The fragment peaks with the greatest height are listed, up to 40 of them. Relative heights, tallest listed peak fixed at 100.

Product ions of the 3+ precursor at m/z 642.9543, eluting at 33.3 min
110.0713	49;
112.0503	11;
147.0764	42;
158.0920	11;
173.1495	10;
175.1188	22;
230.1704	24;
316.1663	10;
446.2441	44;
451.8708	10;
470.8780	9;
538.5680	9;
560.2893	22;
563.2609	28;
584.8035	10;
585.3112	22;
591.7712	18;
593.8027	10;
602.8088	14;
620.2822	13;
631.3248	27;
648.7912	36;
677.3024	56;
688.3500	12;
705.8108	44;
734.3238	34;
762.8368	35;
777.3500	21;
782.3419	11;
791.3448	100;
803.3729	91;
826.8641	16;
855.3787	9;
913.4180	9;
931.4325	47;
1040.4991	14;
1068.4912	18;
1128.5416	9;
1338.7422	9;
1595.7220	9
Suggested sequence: [+229.1629]-TDNAGDQHGGGGGGGGGAGAAG, 0.99
Precursor mass error: -0.2 ppm
Intensity explained: 80%
Cleavages seen: 19 of 21
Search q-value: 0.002
From protein: Heterogeneous nuclear ribonucleoprotein L (HNRNPL, P14866)
Ions assigned:
110.0713	49 [imm. H];
112.0503	11 [?];
147.0764	42 [y2];
158.0920	11 [?];
173.1495	10 [?];
175.1188	22 [?];
230.1704	24 [tag ion];
316.1663	10 [?];
446.2441	44 [b2];
451.8708	10 [?];
470.8780	9 [?];
538.5680	9 [?];
560.2893	22 [b3];
563.2609	28 [b9^2+];
584.8035	10 [?];
585.3112	22 [?];
591.7712	18 [b10^2+];
593.8027	10 [?];
602.8088	14 [?];
620.2822	13 [b11^2+];
631.3248	27 [b4];
648.7912	36 [b12^2+];
677.3024	56 [b13^2+];
688.3500	12 [b5];
705.8108	44 [b14^2+];
734.3238	34 [b15^2+];
762.8368	35 [b16^2+];
777.3500	21 [?];
782.3419	11 [b17-H2O^2+];
791.3448	100 [b17^2+];
803.3729	91 [b6];
826.8641	16 [b18^2+];
855.3787	9 [b19^2+];
913.4180	9 [b7-H2O];
931.4325	47 [b7];
1040.4991	14 [a8];
1068.4912	18 [b8];
1128.5416	9 [?];
1338.7422	9 [?];
1595.7220	9 [?]

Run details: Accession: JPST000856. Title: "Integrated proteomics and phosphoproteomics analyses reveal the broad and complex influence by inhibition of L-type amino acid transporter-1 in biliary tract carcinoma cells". Species sampled: Homo sapiens. Experimental condition: strain: HuCCT1; material: biliary tract cancer cells; extract: whole proteome. Protease: trypsin. The measurements were made on Q Exactive.